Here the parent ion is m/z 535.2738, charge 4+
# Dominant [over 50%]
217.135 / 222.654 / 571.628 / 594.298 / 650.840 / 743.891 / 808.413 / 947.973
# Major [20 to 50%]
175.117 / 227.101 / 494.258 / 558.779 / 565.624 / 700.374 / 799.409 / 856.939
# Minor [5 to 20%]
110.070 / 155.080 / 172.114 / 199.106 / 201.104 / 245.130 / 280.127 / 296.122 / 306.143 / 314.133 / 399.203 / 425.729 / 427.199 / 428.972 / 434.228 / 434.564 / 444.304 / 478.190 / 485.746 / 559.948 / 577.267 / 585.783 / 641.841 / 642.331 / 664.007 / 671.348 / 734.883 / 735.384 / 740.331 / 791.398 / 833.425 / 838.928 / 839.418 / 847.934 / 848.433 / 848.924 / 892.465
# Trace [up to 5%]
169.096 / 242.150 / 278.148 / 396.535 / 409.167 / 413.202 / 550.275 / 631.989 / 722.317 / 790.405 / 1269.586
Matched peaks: no ion series assigned
Call: none found

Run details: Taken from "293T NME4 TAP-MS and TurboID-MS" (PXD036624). Organism(s): Homo sapiens. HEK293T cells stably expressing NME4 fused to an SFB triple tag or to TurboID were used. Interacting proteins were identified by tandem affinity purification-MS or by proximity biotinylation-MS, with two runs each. Conditions of this sample: strain: HEK293T; material: cells; treatment: bait: NME4. Peptides were produced with trypsin as the protease. Data were collected with HCD fragmentation on Q Exactive HF.